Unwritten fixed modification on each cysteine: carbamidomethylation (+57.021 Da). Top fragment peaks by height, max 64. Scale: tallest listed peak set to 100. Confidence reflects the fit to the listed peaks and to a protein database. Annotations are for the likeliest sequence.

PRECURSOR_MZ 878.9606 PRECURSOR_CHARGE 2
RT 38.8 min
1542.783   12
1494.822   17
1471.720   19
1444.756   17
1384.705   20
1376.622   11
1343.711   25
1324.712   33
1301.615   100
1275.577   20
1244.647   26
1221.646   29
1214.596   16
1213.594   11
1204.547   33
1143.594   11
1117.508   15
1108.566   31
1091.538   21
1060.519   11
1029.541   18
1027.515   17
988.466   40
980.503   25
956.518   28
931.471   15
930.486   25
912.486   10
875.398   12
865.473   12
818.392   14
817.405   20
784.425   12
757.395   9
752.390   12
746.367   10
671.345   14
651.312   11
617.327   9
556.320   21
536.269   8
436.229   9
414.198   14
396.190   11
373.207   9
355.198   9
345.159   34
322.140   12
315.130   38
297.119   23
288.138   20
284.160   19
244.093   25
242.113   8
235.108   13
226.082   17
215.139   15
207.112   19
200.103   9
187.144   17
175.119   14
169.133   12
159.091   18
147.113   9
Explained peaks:
y1	147.11
b2-H2O	226.08
b2	244.09
b3-H2O	297.12
b3	315.13
b4-H2O	396.19
b4	414.20
y5	617.33
y6	746.37
y7	817.41
y8-H2O	912.49
y8	930.49
y10	1143.59
y11	1244.65
y12	1343.71
Match: ENAVVTNVLAEQDLNK - secure
Elemental formula: C74H125N21O28
Cleavages seen: 10 of 15
Protein match: Solute carrier organic anion transporter family member 4C1 (SLCO4C1, Q6ZQN7)
Position in protein: 704-719

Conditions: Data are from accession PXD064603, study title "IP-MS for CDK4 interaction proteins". In terms of species, the sample is from Homo sapiens. HEK-293T cells transfected with Flag-CDK4 or Flag empty vector for 48 h, NP-40 lysis, Flag M2-agarose immunoprecipitation, SDS-PAGE, in-gel digestion; Orbitrap Fusion Lumos LC-MS/MS. Recorded for this sample: strain: HEK-293T; material: cells; genotype: Flag empty vector; treatment: anti-Flag immunoprecipitation; time: 48 h after transfection; extract: Flag M2-agarose pull-down, SDS-PAGE. Protein cleavage by trypsin. Fragment spectra were generated by HCD and measured on Orbitrap Fusion Lumos.